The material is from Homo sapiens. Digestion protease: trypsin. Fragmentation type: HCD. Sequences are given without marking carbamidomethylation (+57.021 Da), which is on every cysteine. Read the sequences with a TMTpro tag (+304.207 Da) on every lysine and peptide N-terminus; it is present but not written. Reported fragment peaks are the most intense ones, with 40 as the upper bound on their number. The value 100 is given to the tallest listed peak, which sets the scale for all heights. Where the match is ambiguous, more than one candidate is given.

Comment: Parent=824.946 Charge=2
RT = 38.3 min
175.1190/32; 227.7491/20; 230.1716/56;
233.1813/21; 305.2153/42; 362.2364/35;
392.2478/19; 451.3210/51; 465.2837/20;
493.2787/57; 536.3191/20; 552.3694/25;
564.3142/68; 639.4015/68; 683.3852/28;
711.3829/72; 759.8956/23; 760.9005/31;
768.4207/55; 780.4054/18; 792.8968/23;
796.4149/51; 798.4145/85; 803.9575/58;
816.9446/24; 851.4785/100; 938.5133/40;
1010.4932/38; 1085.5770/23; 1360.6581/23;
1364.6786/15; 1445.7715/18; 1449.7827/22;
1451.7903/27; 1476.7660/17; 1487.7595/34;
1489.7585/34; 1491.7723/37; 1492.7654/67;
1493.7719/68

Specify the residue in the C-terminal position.
Lysine (K)

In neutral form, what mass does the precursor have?
1647.877 Da, found by subtracting 1.00728 from the m/z and multiplying the difference by 2.

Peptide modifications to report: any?
Nope.

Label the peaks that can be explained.
451.32 = y(1) +K; 552.37 = y(2) +T; 639.40 = y(3) +S; 851.48 = y(5) +PD; 938.51 = y(6) +S; 1085.58 = y(7) +F; 362.24 = b(1) +G; 493.28 = b(2) +M; 564.31 = b(3) +A; 711.38 = b(4) +F; 798.41 = b(5) +S; 1010.49 = b(7) +PD; 780.41 = b(5)-18; 465.28 = a(2); 536.32 = a(3); 683.39 = a(4); 305.22 = intact tag

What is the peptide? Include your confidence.
GMAFSPDSTK
Match probability: 0.99

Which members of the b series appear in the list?
b1, b2, b3, b4, b5 and b7.

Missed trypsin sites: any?
Zero missed sites.

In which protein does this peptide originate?
Intraflagellar transport protein 172 homolog (IFT172, Q9UG01), residues 71 to 80.